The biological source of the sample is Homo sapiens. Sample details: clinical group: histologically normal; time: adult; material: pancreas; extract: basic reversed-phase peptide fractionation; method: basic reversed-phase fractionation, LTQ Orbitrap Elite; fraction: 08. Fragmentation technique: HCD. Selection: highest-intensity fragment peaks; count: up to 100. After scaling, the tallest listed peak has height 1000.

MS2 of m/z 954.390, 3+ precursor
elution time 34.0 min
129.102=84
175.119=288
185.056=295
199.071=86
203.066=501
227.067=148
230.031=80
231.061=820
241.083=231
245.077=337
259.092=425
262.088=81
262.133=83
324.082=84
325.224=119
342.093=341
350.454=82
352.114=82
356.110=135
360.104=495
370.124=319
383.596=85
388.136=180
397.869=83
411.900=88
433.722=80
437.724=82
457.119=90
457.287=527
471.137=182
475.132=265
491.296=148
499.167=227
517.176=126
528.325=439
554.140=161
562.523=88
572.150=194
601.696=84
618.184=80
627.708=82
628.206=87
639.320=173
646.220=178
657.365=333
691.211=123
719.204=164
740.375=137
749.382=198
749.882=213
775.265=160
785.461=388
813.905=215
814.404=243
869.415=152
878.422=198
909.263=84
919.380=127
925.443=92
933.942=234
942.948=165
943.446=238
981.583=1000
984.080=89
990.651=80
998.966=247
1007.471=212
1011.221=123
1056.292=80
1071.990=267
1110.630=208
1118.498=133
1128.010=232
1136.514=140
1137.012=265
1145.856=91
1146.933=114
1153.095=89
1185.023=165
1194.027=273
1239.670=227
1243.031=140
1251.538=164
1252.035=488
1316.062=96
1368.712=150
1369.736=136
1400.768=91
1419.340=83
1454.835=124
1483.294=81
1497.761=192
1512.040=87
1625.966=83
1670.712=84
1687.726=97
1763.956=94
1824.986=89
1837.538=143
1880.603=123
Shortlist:
#1 DDEDDEEEEEEEEEEPVKEAPGKR: 99%
Mods: none
Chemical formula: C114H173N29O57
Calculated monoisotopic mass: 2860.1530 Da
Protein: Nucleolin (NCL, P19338)
Residues: 257-280
Protein's organism: Homo sapiens
Neutral mass: 2860.148 Da
Labelled peaks: {"175.119": "y1", "203.066": "a2", "227.067": "DE-H2O internal", "231.061": "b2", "241.083": "EE-H2O internal", "245.077": "DE internal", "259.092": "EE internal", "325.224": "PVK internal", "342.093": "b3-H2O", "360.104": "b3", "370.124": "EEE-H2O internal", "388.136": "EEE internal", "457.119": "b4-H2O", "457.287": "y4", "475.132": "b4", "491.296": "y9^2", "517.176": "EEEE internal", "528.325": "y5", "572.150": "b5-H2O", "657.365": "y6", "691.211": "a6", "719.204": "b6", "740.375": "y13-H2O^2", "749.382": "y13^2", "749.882": "y13^2 isotope", "785.461": "y7", "813.905": "y14^2", "814.404": "y14^2 isotope", "869.415": "y15-H2O^2", "878.422": "y15^2", "933.942": "y16-H2O^2", "942.948": "y16^2", "943.446": "y16^2 isotope", "981.583": "y9", "998.966": "y17-NH3^2", "1007.471": "y17^2", "1071.990": "y18^2", "1110.630": "y10", "1128.010": "y19-NH3^2", "1136.514": "y19^2", "1137.012": "y19^2 isotope", "1185.023": "y20-H2O^2", "1194.027": "y20^2", "1239.670": "y11", "1243.031": "y21-NH3^2", "1251.538": "y21^2", "1316.062": "y22^2", "1368.712": "y12", "1497.761": "y13", "1880.603": "b15"}